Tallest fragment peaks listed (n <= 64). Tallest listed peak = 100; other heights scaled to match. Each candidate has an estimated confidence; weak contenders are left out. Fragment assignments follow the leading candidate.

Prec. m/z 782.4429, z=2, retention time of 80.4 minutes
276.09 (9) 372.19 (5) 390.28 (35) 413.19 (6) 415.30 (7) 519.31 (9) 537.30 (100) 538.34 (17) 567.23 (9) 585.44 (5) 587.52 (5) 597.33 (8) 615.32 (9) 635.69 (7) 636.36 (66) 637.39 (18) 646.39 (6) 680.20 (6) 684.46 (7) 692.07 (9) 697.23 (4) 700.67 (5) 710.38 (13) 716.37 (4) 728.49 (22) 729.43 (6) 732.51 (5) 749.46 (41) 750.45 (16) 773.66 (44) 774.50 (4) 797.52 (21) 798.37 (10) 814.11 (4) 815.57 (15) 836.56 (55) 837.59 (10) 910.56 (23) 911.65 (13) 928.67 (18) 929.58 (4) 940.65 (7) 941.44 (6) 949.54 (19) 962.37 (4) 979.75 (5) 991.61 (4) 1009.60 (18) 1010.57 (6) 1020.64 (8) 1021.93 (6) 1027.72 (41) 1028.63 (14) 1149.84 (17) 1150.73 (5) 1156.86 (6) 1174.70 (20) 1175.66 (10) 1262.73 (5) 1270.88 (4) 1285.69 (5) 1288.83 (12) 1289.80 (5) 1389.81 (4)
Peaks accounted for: y2 +TR at 276.09, y3 +N at 390.28, y4 +F at 537.30, y5 +V at 636.36, y6 +L at 749.46, y7 +S at 836.56, y8 +L at 949.54, y9 +A at 1020.64, y10 +E at 1149.84, y11 +I at 1262.73, b4 at 415.30, b6 +EA at 615.32, b7 +L at 728.49, b8 +S at 815.57, b9 +L at 928.67, b10 +V at 1027.72, b11 +F at 1174.70, b12 +N at 1288.83, b13 +T at 1389.81, y3-H2O at 372.19, y4-H2O at 519.31, y6-NH3 at 732.51, b6-H2O at 597.33, b8-H2O at 797.52, b9-H2O at 910.56, b10-H2O at 1009.60, b11-H2O at 1156.86, b12-H2O at 1270.88, a6 at 587.52, precursor-H2O²⁺ at 773.66, y4+i at 538.34, y5+i at 637.39, b7+i at 729.43, y6+i at 750.45, b8-H2O+i at 798.37, y7+i at 837.59, b9-H2O+i at 911.65, b9+i at 929.58, b10-H2O+i at 1010.57, b10+i at 1028.63, y10+i at 1150.73, b11+i at 1175.66, b12+i at 1289.80
Sequence: TSLIEALSLVFNTR (near certain, 99%)
Modified residues: none
Elemental formula: C70H118N18O22
Error: +2.8 ppm
Matched intensity: 86%
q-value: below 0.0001
Stretches of unproven order: T1-L3

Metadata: Sampled organism(s): Cutibacterium granulosum DSM 20700. The protease used was trypsin. The fragmentation method was CID, and the measurements were made on Orbitrap Fusion Lumos. Fragment masses are of low resolution, good to about 0.5 m/z.